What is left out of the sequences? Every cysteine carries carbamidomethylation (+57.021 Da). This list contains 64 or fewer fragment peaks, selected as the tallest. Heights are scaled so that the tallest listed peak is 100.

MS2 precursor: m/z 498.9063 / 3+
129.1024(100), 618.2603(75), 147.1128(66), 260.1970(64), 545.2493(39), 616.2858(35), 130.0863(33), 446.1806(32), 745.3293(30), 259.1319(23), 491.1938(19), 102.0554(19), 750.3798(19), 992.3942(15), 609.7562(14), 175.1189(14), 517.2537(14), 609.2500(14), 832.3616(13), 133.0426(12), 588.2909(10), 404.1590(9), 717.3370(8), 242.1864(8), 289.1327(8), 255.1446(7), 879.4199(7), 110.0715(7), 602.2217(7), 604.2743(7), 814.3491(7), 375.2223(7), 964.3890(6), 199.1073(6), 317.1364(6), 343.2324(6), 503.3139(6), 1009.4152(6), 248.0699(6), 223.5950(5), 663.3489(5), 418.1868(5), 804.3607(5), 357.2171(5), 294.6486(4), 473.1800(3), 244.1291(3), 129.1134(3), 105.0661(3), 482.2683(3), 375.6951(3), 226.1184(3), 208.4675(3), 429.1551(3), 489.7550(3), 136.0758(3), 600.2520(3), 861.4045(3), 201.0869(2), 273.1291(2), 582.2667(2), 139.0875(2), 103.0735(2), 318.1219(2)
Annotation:
147.1128 y1
260.1970 y2
375.2223 y3
503.3139 y4
663.3489 y5
750.3798 y6
375.6951 y6²⁺
879.4199 y7
317.1364 b2
446.1806 b3
223.5950 b3²⁺
545.2493 b4
273.1291 b4²⁺
616.2858 b5
745.3293 b6
832.3616 b7
992.3942 b8
618.2603 b10²⁺
129.1024 y1-H2O
130.0863 y1-NH3
242.1864 y2-H2O
357.2171 y3-H2O
861.4045 y7-H2O
429.1551 b3-NH3
814.3491 b7-H2O
609.2500 b10-H2O²⁺
133.0426 a1
418.1868 a3
517.2537 a4
588.2909 a5
717.3370 a6
804.3607 a7
201.0869 internal AE
244.1291 internal KD
248.0699 internal SC
289.1327 internal CK
404.1590 internal CKD
491.1938 internal SCKD
102.0554 imm. E
129.1134 imm. R
609.7562 b10-H2O²⁺ 13C
Interpretation: CREVAESCKDIK
Estimated probability: 0.99
Molecular formula: C59H103N19O22S2
Calculated mass: 1493.6966 Da
Explained intensity: 85%
Backbone bonds with an ion: 10 of 11
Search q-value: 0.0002
Order not shown by the fragments: C1-R2

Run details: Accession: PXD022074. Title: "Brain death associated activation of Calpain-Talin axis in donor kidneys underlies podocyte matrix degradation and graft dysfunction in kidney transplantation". The biological source of the sample is Homo sapiens. Protease: trypsin. Instrument used: Q Exactive HF.